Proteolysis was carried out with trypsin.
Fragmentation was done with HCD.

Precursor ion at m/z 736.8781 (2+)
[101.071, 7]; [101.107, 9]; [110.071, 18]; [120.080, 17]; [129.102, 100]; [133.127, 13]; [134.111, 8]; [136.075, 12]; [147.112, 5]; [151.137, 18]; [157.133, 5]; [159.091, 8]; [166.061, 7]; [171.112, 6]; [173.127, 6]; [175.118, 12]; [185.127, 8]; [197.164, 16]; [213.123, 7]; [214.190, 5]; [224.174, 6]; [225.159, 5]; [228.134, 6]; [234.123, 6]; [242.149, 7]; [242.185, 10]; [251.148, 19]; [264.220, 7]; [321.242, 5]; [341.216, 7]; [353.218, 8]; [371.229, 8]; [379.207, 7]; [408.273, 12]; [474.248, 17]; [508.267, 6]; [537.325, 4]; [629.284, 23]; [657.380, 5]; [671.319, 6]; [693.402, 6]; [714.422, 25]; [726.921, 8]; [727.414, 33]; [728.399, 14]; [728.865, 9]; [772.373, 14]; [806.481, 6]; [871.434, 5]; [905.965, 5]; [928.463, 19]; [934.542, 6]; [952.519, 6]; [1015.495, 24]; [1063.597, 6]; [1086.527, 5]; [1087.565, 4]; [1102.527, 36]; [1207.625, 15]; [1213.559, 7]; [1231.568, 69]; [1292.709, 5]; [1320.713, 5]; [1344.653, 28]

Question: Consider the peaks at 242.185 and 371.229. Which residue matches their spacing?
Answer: A difference of 129.044 is observed; it matches glutamate (E), residue mass 129.043.

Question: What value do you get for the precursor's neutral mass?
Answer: The value is 1471.742 Da, the product of (m/z − 1.00728) and 2.

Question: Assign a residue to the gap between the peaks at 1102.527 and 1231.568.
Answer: The residue mass of glutamate (E) is 129.043, which matches the gap of 129.041.

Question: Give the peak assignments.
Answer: 175.118 y1 +R | 508.267 y3 +FW | 772.373 y5 +TY | 871.434 y6 +V | 928.463 y7 +G | 1015.495 y8 +S | 1102.527 y9 +S | 1231.568 y10 +E | 1344.653 y11 +I | 242.185 b2 +KI | 371.229 b3 +E | 1213.559 y10-H2O | 224.174 b2-H2O | 225.159 b2-NH3 | 353.218 b3-H2O | 474.248 b9-H2O^2 | 101.107 a1 | 214.190 a2 | 120.080 F immonium | 136.075 Y immonium | 159.091 W immonium

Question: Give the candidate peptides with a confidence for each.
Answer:
  KIESSGVTYFWR	near certain, 99%

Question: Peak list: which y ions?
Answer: y1, y3, y5, y6, y7, y8, y9, y10 and y11.

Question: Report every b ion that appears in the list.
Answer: b2 and b3.

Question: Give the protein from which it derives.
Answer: General transcription factor 3C polypeptide 4 (GTF3C4, Q9UKN8), residues 564 to 575.

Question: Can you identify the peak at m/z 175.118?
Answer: The peak at m/z 175.118 is assigned to y1, which represents the last residue (R), charge 1+.